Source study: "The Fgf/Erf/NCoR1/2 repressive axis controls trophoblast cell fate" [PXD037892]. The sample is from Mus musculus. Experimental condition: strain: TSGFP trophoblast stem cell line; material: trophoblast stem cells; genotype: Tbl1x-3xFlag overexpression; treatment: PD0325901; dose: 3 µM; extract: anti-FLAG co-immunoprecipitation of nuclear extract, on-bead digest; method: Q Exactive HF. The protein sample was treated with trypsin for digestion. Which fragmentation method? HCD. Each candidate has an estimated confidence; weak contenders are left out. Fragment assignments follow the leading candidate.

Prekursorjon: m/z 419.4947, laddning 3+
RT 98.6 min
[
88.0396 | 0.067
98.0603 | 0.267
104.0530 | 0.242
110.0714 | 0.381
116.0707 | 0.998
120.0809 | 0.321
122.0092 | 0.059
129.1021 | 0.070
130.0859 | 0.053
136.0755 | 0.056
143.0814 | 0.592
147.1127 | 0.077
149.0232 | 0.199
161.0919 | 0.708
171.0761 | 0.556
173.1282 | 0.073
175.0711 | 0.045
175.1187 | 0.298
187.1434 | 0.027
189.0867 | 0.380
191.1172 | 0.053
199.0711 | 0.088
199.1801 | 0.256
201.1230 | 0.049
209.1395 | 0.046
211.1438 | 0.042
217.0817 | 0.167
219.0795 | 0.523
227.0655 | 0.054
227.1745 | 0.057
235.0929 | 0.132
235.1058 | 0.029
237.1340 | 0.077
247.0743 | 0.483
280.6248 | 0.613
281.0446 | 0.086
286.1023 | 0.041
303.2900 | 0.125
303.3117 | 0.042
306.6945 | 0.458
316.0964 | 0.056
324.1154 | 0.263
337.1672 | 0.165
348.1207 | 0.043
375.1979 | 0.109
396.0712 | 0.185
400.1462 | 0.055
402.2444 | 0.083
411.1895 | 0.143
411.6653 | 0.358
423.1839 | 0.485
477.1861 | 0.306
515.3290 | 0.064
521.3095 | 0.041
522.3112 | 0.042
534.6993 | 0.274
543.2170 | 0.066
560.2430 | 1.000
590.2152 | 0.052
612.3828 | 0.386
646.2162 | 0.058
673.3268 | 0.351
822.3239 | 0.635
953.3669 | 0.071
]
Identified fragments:
y4	560.2430
a2	161.0919
y6	822.3239
y4(2+)	280.6248
b2-H2O	171.0761
internal DM-CO	219.0795
y3	423.1839
internal DM	247.0743
imm(H)	110.0714
b2	189.0867
y6(2+)	411.6653
y5	673.3268
y7(2+)	477.1861
y1	175.1187
y8(2+)	534.6993
y2	324.1154
imm(M)	104.0530
internal DMC(+45.99)	396.0712
internal TD	217.0817
y5(2+)	337.1672
internal TD-H2O	199.0711
internal MC(+45.99)	281.0446
internal HV	237.1340
y7	953.3669
imm(D)	88.0396
y4-NH3	543.2170
internal C(+45.99)IH	400.1462
internal HV-CO	209.1395
internal TDM	348.1207
b3-H2O	286.1023
Match: STDMC(+45.99)IHVC(+45.99)R 99%
Modifications: methylthio (MMTS) blocking on C5 and methylthio (MMTS) blocking on C9 | Theoretical neutral mass: 1255.4640 Da | Explained intensity: 64% | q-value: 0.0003 | Source protein: F-box-like/WD repeat-containing protein TBL1X (Tbl1x, Q9QXE7) | Protein positions: 339-348 | Organism: Mus musculus | Neutral mass: 1255.462 Da | Residues the ladder does not order: S1-T2